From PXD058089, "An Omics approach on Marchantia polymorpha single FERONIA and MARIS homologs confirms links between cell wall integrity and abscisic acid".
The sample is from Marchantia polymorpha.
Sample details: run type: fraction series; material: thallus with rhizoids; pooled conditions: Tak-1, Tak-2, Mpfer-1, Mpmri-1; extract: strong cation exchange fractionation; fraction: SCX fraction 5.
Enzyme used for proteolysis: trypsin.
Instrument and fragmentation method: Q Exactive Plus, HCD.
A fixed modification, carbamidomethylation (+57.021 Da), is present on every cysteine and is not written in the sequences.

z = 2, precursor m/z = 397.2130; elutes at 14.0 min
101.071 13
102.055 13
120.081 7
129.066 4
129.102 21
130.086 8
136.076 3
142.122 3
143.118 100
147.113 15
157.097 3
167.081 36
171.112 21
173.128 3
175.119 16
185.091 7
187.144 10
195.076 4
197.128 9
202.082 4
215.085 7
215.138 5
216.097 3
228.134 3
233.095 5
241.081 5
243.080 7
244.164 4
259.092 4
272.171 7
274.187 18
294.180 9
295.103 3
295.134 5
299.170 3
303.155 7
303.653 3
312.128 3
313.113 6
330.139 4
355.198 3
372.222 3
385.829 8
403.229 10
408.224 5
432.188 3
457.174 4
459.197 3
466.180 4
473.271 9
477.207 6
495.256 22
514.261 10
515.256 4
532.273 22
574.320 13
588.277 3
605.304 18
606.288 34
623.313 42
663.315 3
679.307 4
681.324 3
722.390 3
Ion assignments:
  147.113 y1
  294.180 y2
  408.224 y3
  495.256 y4
  623.313 y5
  722.390 y6
  171.112 b2
  299.170 b3
  129.102 y1-18
  130.086 y1-17
  605.304 y5-18
  606.288 y5-17
  303.155 y5-18^2
  143.118 a2
  202.082 internal-SN
  216.097 internal-QS
  228.134 internal-VQ
  312.128 internal-QSN-18
  330.139 internal-QSN
  477.207 internal-QSNF
  101.071 Q immonium
  120.081 F immonium
Ranked matches: {"AVQSNFK": "confident"}
Modifications: none
Chemical formula: C35H56N10O11
Monoisotopic mass: 792.4130 Da
Precursor mass error: -2.0 ppm
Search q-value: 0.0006
Measured neutral mass: 792.411 Da